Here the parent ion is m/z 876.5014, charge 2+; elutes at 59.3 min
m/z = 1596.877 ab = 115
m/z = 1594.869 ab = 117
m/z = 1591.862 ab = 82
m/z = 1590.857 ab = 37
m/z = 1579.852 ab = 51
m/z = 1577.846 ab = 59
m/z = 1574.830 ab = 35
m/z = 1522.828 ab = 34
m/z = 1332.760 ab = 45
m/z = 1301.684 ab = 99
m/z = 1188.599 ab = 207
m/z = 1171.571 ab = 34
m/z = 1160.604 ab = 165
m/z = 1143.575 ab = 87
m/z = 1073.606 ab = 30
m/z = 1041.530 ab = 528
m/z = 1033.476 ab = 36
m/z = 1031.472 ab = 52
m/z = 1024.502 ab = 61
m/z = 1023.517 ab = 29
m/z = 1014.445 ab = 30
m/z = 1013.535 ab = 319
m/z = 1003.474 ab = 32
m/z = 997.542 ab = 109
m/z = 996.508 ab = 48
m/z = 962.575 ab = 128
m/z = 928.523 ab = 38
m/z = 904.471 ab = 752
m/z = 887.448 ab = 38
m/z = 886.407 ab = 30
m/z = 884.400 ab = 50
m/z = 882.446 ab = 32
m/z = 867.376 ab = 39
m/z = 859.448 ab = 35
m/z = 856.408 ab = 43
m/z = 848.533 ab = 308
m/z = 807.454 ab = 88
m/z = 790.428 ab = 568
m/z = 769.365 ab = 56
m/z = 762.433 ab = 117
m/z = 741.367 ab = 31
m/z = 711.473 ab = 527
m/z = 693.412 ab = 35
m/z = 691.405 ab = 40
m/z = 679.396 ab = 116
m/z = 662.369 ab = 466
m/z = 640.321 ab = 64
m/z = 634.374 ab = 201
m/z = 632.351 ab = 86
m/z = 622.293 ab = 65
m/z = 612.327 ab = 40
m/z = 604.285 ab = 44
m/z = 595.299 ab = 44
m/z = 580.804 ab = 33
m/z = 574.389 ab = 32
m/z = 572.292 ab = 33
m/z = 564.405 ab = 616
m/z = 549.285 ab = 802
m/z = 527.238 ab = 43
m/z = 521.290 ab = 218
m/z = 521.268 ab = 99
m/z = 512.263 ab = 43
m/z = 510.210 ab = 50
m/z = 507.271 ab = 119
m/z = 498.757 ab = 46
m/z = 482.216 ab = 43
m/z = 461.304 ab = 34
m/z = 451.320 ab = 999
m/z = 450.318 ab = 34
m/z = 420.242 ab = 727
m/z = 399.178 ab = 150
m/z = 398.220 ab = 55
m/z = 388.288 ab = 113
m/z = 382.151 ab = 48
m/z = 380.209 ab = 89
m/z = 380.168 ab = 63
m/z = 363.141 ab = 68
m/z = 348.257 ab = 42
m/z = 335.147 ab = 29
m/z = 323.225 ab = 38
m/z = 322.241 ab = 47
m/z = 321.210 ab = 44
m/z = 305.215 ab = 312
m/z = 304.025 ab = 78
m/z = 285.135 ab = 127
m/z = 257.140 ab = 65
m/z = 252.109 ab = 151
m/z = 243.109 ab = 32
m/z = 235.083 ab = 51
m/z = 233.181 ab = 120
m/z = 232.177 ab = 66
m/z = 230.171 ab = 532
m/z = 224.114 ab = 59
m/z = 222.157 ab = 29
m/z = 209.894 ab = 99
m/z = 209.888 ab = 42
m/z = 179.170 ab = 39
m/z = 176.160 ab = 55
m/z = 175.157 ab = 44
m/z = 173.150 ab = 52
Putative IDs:
1) (tmtpro)-DELQNHFIK(tmtpro) (0.99)
Formula: C67[13C]14H128N16[15N]4O22; Monoisotopic mass: 1750.9863 Da; Matched intensity: 69%; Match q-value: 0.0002; Neutral mass: 1750.988 Da
Interpreted peaks:
int(NH-CO) 224.114
int(QN) 243.109
int(NH) 252.109
int(HF-CO) 257.140
int(HF) 285.135
tag ion 305.215
int(QNH) 380.168
int(HFI) 398.220
int(NHF) 399.178
b1 420.242
y1 451.320
b6-H2O^2 512.263
b6^2 521.268
a2 521.290
int(QNHF) 527.238
b2 549.285
y2 564.405
a3 634.374
b3 662.369
y3 711.473
a4 762.433
b4 790.428
y4 848.533
b5-NH3 887.448
b5 904.471
y5 962.575
a6 1013.535
b6-H2O 1023.517
b6-NH3 1024.502
b6 1041.530
y6-NH3 1073.606
a7 1160.604
b7-NH3 1171.571
b7 1188.599
b8 1301.684
y8 1332.760

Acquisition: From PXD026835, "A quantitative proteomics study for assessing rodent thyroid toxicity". The sample under study is from Rattus norvegicus. Male Wistar rats were fed the direct thyroid toxicant propylthiouracil or the indirect toxicant phenytoin at two doses for 2 or 4 weeks, or 4 weeks plus 2 weeks recovery, with vehicle-diet controls, to study thyroid toxicity by multi-omics. Liver and thyroid proteomes were measured in TMTpro 16-plex mixes, each combining treatment groups, controls and a pooled reference. The runs here are the two fractions of one liver TMT mix. Conditions of this sample: strain: Wistar (RjHan:WI), male; material: liver; fraction: 1. Digest: trypsin. The instrument in this experiment was Q Exactive HF; ions were fragmented by HCD.